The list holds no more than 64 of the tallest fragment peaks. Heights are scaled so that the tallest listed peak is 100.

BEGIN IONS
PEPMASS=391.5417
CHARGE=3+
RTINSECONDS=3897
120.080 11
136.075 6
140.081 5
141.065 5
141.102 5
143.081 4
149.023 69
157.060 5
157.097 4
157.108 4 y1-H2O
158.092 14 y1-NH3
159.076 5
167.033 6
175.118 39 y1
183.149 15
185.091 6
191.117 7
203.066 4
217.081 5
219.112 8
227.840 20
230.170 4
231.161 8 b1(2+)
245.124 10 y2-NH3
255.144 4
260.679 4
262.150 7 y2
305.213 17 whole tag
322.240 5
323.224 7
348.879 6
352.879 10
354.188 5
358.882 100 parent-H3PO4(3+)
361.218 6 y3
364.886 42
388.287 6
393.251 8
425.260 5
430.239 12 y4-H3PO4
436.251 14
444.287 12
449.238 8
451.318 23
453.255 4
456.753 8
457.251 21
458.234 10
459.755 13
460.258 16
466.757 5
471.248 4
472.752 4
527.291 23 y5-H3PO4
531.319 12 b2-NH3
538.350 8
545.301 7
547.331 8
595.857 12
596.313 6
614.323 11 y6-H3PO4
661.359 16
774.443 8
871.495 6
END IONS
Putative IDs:
- (tmtpro)-RSPS(ph)VSR (confidence 0.80)
- (tmtpro)-RS(ph)PSVSR (confidence 0.15)
Species: Homo sapiens
Observed mass: 1171.603 Da

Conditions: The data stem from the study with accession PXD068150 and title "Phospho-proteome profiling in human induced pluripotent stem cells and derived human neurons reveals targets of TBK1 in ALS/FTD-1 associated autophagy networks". In terms of species, the sample is from Homo sapiens. The study identifies TBK1 phosphorylation targets linked to ALS/FTD by comparing isogenic induced pluripotent stem cell lines with different TBK1 genotypes, both as proliferating stem cells and as induced excitatory neurons. Samples were multiplexed with TMTpro 18-plex labels and analysed by phosphoproteomics normalised to protein abundance. Sample conditions: method: TMTpro 18-plex, Orbitrap HCD MS2. The protease used was trypsin. Frag. method: HCD.